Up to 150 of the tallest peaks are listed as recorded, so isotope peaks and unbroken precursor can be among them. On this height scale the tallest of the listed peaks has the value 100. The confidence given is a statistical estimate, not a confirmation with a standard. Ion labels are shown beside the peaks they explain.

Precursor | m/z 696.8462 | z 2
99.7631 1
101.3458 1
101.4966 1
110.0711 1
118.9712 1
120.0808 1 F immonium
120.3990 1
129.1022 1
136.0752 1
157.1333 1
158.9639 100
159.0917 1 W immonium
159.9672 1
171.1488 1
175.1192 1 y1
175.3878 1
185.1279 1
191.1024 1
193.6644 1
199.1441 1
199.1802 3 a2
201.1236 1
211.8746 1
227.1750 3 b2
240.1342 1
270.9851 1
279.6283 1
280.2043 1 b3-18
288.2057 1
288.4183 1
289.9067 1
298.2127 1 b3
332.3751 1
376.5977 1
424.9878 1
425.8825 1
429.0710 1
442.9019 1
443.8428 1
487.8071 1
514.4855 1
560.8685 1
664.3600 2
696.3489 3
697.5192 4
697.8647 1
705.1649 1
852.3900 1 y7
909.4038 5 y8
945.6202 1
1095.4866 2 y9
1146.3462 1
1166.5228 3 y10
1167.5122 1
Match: LLAWGSNFEEAR, 90%
PTMs: none
Chemical formula: C63H93N17O19
Mass error: -4.0 ppm
Share of listed intensity explained: 14%
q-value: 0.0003
Protein match: Acetyl-CoA/propionyl-CoA carboxylase, biotin carboxylation subunit (accC, A0A060HJZ9)
Precursor neutral mass: 1391.678 Da
Order not fixed by the main ion series: S6-A11

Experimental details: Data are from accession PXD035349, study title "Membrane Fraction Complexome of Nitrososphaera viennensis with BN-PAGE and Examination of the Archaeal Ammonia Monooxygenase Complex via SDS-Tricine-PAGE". The sample under study is from Nitrososphaera viennensis EN76. The study characterises the membrane protein complexes of the ammonia-oxidizing archaeon Nitrososphaera viennensis to determine the subunit composition of the ammonia monooxygenase (AMO) complex. Membrane proteins from bioreactor-grown cells were separated by blue native PAGE, and gel bands were analysed by proteomics. The main AMO band was further resolved by SDS-Tricine-PAGE, and an AmoC band was digested with trypsin, chymotrypsin or GluC to distinguish AmoC homologs. The sample: strain: EN76; material: membrane fraction; medium: freshwater medium with ammonium chloride and pyruvate; setting: continuous bioreactor culture; extract: n-dodecyl-beta-D-maltoside solubilised membrane proteins, gel bands. Protein digestion was performed with trypsin. MS used: Q Exactive HF. Charge deconvolution was applied to those fragments whose charge was readable.